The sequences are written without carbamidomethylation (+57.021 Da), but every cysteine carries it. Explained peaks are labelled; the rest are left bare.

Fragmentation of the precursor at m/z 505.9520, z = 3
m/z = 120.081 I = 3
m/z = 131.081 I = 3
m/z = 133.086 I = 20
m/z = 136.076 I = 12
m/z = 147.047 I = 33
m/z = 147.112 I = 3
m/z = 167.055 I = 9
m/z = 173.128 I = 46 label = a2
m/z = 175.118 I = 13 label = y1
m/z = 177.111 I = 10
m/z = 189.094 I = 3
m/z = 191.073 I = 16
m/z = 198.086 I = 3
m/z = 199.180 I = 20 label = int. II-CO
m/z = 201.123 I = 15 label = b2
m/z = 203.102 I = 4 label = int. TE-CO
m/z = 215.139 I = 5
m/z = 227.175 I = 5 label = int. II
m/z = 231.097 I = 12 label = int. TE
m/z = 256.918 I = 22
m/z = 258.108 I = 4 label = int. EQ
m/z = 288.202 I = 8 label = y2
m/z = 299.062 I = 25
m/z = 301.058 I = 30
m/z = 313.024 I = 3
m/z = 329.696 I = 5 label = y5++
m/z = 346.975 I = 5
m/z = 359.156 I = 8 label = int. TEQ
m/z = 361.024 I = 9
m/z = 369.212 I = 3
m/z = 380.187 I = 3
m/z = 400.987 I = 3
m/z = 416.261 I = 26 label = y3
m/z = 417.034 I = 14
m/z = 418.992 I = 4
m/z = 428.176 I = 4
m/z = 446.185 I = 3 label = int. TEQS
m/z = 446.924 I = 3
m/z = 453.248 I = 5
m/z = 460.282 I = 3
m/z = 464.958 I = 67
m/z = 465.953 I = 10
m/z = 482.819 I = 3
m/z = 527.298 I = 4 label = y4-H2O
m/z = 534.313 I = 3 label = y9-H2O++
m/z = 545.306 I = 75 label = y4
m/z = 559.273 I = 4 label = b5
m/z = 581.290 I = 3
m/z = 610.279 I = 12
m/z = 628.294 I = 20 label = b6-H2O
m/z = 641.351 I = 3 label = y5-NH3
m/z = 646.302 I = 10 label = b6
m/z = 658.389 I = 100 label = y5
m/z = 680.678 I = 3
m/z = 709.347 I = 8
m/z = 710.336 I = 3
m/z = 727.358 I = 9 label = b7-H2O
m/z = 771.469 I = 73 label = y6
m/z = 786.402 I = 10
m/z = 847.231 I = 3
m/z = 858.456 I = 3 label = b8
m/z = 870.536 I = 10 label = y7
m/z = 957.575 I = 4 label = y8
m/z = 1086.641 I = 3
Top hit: TVTEQSVIIEQLR, probability 99%
Modifications: none | Molecular formula: C65H114N18O23 | Share of listed intensity explained: 56% | Protein: Sodium channel and clathrin linker 1 (SCLT1, Q96NL6) | Location: 213-225 | Taxon: Homo sapiens | Measured neutral mass: 1514.834 Da | Residues whose order the peaks leave open: T1-V2, T3-Q5

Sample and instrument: This one is from Homo sapiens. Digestion of the proteins employed trypsin. Fragmentation | HCD.